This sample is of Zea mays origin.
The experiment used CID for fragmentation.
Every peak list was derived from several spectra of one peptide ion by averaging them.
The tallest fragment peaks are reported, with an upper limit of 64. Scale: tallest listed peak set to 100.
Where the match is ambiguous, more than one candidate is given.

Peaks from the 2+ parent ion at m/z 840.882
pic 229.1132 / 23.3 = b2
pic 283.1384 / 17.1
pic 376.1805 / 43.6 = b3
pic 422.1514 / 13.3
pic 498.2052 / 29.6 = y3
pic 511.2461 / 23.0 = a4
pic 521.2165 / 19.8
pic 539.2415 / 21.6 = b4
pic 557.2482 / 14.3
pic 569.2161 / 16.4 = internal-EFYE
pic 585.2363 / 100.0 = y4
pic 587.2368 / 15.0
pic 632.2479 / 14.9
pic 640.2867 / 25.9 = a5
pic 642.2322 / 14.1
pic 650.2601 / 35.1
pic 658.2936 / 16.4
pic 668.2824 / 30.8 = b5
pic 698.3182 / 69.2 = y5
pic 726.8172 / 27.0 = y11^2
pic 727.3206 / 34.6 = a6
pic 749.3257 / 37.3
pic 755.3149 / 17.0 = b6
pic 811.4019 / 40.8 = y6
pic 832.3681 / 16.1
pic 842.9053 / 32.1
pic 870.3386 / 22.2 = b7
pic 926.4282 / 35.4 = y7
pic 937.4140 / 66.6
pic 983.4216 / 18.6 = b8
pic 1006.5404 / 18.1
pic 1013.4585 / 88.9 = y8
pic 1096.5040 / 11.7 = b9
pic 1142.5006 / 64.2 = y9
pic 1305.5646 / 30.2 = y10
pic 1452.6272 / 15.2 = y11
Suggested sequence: VEFYESDLLSYC(+57.02)R (prob. 0.99)
PTMs: carbamidomethylation on C12
Chemical formula: C75H109N17O25S
Share of listed intensity explained: 71%
Backbone bonds with an ion: 9 of 12
Organism: Zea mays
Order not fixed by the main ion series: V1-E2, Y11-R13